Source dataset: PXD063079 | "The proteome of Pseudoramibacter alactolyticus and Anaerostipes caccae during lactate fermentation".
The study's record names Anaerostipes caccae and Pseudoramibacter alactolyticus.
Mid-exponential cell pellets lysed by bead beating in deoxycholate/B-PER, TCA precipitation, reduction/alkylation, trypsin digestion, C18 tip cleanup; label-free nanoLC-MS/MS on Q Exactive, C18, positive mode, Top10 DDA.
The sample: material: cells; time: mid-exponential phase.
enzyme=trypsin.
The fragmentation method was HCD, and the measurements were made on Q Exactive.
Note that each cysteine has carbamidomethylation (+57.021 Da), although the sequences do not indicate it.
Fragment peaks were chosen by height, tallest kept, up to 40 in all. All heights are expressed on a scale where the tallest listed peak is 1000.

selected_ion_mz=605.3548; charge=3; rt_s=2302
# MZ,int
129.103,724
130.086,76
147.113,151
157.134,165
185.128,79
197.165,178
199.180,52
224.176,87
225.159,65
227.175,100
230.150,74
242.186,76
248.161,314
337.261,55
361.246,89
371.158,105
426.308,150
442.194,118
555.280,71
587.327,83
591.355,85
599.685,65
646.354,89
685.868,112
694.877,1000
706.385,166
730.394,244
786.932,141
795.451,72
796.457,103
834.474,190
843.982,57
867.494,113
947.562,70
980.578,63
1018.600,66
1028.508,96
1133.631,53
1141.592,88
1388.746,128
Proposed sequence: KLLAPGTDAIKDMVITK (confidence 0.99)
PTMs: none | Chemical formula: C81H144N20O24S | Calculated mass: 1813.0383 Da | Precursor error: +2.3 ppm | Share of listed intensity explained: 90% | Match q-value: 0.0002 | Protein: Fructose-1,6-bisphosphate aldolase, class II (fba, B0MEJ1) | Protein's organism: Anaerostipes caccae | Residues the ladder does not order: K1-L2, G6-T7, M13-V14
What each peak is:
694.877 → y13^2
129.103 → y1-18
248.161 → y2
730.394 → y14^2
834.474 → y7
706.385 → y6
157.134 → internal LA-28
147.113 → y1
426.308 → b4
786.932 → y15^2
1388.746 → y13
442.194 → internal PGTDA
867.494 → b9
685.868 → y13-18^2
371.158 → internal PGTD
796.457 → b8
227.175 → internal LL
361.246 → y3
646.354 → y12^2
224.176 → b2-18
591.355 → y5
185.128 → internal LA
242.186 → b2
130.086 → y1-17
230.150 → y2-18
555.280 → internal PGTDAI
947.562 → y8
1018.600 → y9
599.685 → precursor-17^3
225.159 → b2-17
980.578 → b10
337.261 → b3-18
1133.631 → y10
199.180 → internal LL-28